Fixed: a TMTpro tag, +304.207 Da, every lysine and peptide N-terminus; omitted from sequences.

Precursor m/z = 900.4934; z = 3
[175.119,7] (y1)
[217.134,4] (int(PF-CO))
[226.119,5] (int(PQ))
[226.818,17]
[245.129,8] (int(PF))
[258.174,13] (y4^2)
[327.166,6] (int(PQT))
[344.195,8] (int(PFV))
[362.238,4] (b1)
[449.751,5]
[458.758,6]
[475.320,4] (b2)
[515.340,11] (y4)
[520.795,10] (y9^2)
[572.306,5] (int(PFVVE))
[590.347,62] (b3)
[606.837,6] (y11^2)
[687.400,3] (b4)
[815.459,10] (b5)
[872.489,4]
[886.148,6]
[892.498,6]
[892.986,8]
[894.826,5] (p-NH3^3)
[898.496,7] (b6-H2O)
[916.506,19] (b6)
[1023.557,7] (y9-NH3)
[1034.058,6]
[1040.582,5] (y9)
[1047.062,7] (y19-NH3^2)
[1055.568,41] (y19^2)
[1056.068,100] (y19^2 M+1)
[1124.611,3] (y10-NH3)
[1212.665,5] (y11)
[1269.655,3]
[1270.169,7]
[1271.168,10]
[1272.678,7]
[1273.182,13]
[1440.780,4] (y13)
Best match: GLDPQTPFVVEATPLEADALRR (confident, 99%)
Theoretical neutral mass: 2698.4615 Da | Precursor error: -1.1 ppm | Stretches of unproven order: P7-V9, V10-E11, A12-T13, P14-D18, A19-R21

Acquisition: Protease for the digest: trypsin. Acquisition was done on Orbitrap Fusion Lumos.